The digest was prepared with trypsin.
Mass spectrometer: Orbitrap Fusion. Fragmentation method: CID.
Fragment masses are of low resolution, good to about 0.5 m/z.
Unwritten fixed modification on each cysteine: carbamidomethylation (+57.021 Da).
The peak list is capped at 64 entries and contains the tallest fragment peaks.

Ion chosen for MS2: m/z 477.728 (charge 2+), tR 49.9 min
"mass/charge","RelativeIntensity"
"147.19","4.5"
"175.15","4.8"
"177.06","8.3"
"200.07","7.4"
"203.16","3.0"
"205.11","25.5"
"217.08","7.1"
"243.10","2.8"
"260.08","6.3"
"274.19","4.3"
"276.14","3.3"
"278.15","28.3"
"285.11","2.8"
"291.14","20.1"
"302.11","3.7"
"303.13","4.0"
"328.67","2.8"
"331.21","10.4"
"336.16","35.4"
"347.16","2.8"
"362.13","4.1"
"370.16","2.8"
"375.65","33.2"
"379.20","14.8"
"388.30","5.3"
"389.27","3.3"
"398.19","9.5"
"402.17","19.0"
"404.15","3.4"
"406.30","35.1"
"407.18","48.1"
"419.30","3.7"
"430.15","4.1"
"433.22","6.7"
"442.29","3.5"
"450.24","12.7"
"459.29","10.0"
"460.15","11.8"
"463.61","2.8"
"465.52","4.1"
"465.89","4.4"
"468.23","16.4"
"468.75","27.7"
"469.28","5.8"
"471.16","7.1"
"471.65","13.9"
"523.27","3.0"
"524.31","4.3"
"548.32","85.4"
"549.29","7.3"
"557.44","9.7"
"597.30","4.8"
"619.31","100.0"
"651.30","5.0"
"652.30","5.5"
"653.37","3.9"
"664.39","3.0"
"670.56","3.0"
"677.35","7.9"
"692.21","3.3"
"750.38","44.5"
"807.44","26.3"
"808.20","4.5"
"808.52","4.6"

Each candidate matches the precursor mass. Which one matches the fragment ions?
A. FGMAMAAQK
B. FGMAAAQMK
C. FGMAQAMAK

B.

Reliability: firm
Interpreted peaks:
619.31: y6
548.32: y5
407.18: b4
750.38: y7
336.16: b3
406.30: y3
375.65: y7²⁺
278.15: y2
468.75: p-H2O²⁺
807.44: y8
205.11: b2
379.20: a4
450.24: a5
460.15: b5-H2O or y4-NH3
459.29: y4-H2O
177.06: a2
677.35: b7
549.29: b6
388.30: y3-H2O
147.19: y1